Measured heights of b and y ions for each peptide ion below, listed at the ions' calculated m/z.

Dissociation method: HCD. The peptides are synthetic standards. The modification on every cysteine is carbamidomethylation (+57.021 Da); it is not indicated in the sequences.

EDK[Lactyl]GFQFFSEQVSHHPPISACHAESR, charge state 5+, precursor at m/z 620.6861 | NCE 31
175.1190	65	y1
245.0768	23	b2
262.1510	89	y2
300.1484	24	y5^2
445.1929	46	b3
462.2307	2	y4
502.2144	24	b4
529.2478	11	y14^3
599.2896	100	y5
649.2828	45	b5
749.8521	35	y13^2
759.3203	13	y6
777.3414	64	b6
793.3680	21	y14^2
801.3596	28	b13^2
842.9023	11	y15^2
906.9316	11	y16^2
924.4098	18	b7
1035.4712	19	b17^2
1224.5790	4	y11

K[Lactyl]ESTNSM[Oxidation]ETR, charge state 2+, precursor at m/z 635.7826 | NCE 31
175.1190	53	y1
276.1666	19	y2
330.1660	58	b2
360.1639	3	b6^2
405.2092	9	y3
417.1980	29	b3
498.2029	8	b8^2
518.2457	3	b4
552.2446	17	y4
632.2886	2	b5
639.2767	9	y5
753.3196	30	y6
854.3672	30	y7
941.3993	100	y8
1070.4419	25	y9

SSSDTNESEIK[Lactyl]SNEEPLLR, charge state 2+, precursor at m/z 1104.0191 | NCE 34
175.1190	42	y1
498.3398	80	y4
870.4680	21	y7
957.5000	100	y8
1157.6161	99	y9
1270.7002	55	y10
1399.7427	22	y11
1486.7748	49	y12